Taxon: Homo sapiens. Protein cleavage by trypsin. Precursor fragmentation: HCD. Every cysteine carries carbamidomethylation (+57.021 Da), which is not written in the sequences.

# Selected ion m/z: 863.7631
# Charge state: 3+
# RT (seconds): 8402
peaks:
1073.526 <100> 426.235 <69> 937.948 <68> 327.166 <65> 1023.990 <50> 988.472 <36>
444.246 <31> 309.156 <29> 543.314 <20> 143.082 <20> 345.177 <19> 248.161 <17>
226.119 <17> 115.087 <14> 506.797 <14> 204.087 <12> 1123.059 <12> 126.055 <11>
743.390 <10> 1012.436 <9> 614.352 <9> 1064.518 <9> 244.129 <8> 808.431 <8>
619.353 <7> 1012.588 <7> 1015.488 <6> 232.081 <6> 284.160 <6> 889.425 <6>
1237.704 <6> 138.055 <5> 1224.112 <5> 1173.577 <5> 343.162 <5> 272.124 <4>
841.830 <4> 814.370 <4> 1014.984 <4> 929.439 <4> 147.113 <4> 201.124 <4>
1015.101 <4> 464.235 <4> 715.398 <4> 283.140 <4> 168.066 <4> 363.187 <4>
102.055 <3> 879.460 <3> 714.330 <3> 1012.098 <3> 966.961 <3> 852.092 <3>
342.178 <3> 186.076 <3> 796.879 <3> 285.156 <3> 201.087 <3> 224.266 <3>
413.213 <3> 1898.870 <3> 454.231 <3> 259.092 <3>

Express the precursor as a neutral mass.
2588.267 Da [(m/z − 1.00728) × 3].

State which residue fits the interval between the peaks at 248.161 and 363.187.
Gap 115.026: aspartate (D), residue mass 115.027.

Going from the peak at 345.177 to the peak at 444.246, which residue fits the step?
The spacing comes out at 99.069. That corresponds to valine (V), residue mass 99.068.

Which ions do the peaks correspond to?
147.113 [y1+], 248.161 [y2+], 363.187 [y3+], 464.235 [y4+], 714.330 [y6+], 796.879 [y14++], 889.425 [y16++], 937.948 [y17++], 988.472 [y18++], 1023.990 [y19++], 1073.526 [y20++], 1123.059 [y21++], 1173.577 [y22++], 1224.112 [y23++], 143.082 [b1+], 244.129 [b2+], 345.177 [b3+], 444.246 [b4+], 543.314 [b5+], 614.352 [b6+], 715.398 [b7+], 929.439 [y17-NH3++], 1014.984 [y19-H2O++], 1064.518 [y20-H2O++], 226.119 [b2-H2O+], 327.166 [b3-H2O+], 426.235 [b4-H2O+], 115.087 [a1+], 201.124 [internal TV], 283.140 [internal PGQ], 454.231 [internal PQEV], 102.055 [Imm-E], 1015.488 [y19-H2O++ M+1]

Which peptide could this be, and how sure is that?
1. [Carbamyl]-VTTVVATPGQGPDRPQEVSYTDTK, 0.99

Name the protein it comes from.
Glycogen synthase kinase-3 beta (GSK3B, P49841), residues 37 to 60.